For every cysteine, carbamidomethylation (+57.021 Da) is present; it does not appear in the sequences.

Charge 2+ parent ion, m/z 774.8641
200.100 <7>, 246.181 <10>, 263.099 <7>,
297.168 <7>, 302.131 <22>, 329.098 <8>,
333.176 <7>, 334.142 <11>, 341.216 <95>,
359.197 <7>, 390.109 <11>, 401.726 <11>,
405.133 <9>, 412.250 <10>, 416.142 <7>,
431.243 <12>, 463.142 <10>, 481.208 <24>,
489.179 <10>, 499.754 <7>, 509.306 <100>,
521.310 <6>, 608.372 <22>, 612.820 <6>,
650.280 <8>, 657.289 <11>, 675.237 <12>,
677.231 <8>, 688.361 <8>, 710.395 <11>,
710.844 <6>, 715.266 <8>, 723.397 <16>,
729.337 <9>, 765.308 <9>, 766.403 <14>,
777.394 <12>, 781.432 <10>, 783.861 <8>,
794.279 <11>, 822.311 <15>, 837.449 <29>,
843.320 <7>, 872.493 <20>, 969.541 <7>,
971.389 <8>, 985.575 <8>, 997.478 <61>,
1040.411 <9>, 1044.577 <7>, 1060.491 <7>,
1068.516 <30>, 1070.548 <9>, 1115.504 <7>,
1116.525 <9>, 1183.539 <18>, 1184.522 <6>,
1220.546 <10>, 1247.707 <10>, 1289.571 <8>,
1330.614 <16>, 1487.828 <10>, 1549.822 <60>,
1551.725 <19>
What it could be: {"FAFDACNDVPAPPK": "99%"}
Mods: only the fixed ones | Elemental formula: C70H101N17O21S | Error: +3.7 ppm | Explained intensity: 48% | Cleavages seen: 10 of 13 | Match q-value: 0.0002
Labelled peaks: 334.142 int. AFD; 341.216 y3; 390.109 int. CND; 412.250 y4; 481.208 b4; 489.179 int. CNDV; 509.306 y5; 608.372 y6; 657.289 y12-NH3++; 723.397 y7; 837.449 y8; 997.478 y9; 1040.411 b9; 1068.516 y10; 1183.539 y11; 1330.614 y12

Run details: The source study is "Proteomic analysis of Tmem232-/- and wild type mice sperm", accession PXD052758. The biological source of the sample is Mus musculus. Sample details: material: sperm from caudal epididymis; time: 8 weeks old; multiplexed genotypes: Tmem232 knockout and wild type. The peptides come from proteins digested with trypsin. Spectra were acquired on timsTOF Pro. These are deconvoluted peaks, so an ion of higher charge, the precursor included, can appear at its 1+ m/z.